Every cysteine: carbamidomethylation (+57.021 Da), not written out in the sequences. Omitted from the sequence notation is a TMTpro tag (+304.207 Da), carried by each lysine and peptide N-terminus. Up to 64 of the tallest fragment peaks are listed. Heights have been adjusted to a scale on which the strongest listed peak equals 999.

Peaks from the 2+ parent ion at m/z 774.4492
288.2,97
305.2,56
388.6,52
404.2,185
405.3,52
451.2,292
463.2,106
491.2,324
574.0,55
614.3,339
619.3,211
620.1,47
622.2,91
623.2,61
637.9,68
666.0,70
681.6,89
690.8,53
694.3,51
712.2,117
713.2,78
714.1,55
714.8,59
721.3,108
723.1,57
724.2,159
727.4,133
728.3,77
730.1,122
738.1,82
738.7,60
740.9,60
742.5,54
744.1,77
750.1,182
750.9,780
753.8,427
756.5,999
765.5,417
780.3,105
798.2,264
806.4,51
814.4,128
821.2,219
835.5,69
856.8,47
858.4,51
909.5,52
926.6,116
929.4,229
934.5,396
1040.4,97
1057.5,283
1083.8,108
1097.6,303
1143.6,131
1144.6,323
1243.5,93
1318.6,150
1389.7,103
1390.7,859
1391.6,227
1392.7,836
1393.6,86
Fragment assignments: 765.5 (p-H2O++); 934.5 (b5); 614.3 (y2); 491.2 (b1); 1097.6 (b6); 451.2 (y1); 1057.5 (y6); 929.4 (y5); 821.2 (b4); 619.3 (b2); 750.1 (b3); 727.4 (y3); 463.2 (a1); 1040.4 (y6-NH3); 728.3 (y3 M+1); 620.1 (b2 M+1)
Leading candidate: WQMALYK (confident, 99%)
Elemental formula: C61[13C]14H116N12[15N]4O16S; Monoisotopic mass: 1546.8827 Da; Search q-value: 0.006; Species: Homo sapiens; Measured neutral mass: 1546.884 Da; Order taken from the database: none

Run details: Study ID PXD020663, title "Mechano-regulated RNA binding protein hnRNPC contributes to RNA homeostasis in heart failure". organism=Homo sapiens. The study asks how extracellular matrix remodelling in heart failure changes the RNA-binding protein hnRNPC, its localisation to the sarcomeric Z-disk, and alternative splicing. The proteomics part uses hnRNPC immunoprecipitation and TMT-labelled quantitative proteomics. Enzymatic digestion was performed using trypsin. MS2 spectra: CID, acquired on Orbitrap Fusion Lumos. Low-resolution MS/MS; allow 0.5 m/z on fragment masses.